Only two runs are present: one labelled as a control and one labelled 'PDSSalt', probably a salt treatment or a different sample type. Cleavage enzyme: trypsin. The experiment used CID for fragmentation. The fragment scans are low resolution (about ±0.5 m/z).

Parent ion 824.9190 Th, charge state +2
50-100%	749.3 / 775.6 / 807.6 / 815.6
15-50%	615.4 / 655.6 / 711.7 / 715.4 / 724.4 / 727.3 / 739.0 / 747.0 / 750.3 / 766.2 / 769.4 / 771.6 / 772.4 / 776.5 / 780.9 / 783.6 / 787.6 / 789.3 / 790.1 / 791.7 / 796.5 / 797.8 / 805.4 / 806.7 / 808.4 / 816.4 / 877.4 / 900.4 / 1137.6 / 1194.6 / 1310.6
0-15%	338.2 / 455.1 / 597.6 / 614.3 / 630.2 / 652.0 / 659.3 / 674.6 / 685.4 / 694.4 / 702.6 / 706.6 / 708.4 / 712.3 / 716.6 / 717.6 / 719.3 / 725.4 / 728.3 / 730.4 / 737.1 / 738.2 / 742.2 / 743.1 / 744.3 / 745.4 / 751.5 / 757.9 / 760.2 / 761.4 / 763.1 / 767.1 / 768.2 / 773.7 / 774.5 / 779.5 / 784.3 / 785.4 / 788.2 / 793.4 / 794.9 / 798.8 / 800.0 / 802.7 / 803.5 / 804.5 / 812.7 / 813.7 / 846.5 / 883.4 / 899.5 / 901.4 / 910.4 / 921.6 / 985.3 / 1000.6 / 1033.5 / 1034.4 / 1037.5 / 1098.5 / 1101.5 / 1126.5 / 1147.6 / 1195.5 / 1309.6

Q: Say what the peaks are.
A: y2 (338.2), y6 (749.3), y6 isotope (750.3), b7 (772.4), p-H2O²⁺ (815.6), y8 (877.4), b9-NH3 (883.4), b9 (900.4), b9 isotope (901.4), y10 (1137.6), y11 (1194.6), y11 isotope (1195.5), y12 (1309.6)

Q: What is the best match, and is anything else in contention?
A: LLIDGPYGAPAQDYR
Estimated confidence: almost certain

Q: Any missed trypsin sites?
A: None.

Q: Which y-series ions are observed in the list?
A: y2, y6, y8, y10, y11 and y12.